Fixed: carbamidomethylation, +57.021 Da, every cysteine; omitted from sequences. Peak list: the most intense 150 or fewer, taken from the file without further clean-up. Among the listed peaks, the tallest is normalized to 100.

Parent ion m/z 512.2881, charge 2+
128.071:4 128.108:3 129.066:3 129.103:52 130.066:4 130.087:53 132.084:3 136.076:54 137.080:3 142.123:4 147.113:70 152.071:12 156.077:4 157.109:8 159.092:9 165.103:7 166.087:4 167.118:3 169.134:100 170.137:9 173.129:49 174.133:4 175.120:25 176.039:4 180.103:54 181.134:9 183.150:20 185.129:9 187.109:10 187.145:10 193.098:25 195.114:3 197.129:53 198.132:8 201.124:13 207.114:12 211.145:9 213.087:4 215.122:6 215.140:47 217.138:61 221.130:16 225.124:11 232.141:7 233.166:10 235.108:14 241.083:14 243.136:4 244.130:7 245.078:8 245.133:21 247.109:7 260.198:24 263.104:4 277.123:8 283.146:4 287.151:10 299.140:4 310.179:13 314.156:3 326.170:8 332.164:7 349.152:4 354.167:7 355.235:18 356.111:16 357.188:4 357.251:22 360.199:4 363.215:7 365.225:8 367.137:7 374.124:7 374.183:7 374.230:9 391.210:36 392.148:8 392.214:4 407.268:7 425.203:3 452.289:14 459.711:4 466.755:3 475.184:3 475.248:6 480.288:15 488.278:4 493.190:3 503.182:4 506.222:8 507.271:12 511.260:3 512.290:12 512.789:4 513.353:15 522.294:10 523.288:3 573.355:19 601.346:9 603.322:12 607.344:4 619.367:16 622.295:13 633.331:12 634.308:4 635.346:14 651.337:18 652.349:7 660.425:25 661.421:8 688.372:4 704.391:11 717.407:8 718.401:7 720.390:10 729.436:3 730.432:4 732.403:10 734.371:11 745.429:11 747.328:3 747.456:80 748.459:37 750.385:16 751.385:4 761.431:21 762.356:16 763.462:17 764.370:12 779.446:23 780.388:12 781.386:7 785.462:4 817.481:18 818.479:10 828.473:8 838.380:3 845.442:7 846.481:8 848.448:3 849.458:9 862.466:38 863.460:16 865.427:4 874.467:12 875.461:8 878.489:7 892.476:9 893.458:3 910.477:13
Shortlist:
* LM(diox)SFRPIK	90%
PTMs: dioxidation on M2; Theoretical neutral mass: 1022.5583 Da; Precursor mass error: +3.3 ppm; Explained intensity: 21%; Cleavages seen: 5 of 7; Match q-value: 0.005; Species: Homo sapiens; Order not fixed by the main ion series: L1-M2, F4-R5
Fragment ions: 129.103 is y1-18, 130.087 is y1-17, 147.113 is y1, 260.198 is y2, 277.123 is b2, 357.251 is y3, 365.225 is y6-18^2, 374.183 is b6-17^2, 374.230 is y6^2, 512.290 is prec^2, 512.789 is prec^2 M+1, 660.425 is y5, 730.432 is y6-17, 747.456 is y6, 748.459 is y6 M+1, 892.476 is y7-18, 893.458 is y7-17

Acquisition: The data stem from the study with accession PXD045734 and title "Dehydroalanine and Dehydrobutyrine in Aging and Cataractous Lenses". Species of origin: Homo sapiens. The sample: material: lens fiber cells; extract: urea-insoluble fraction. Digested with trypsin. Acquisition: HCD on Q Exactive.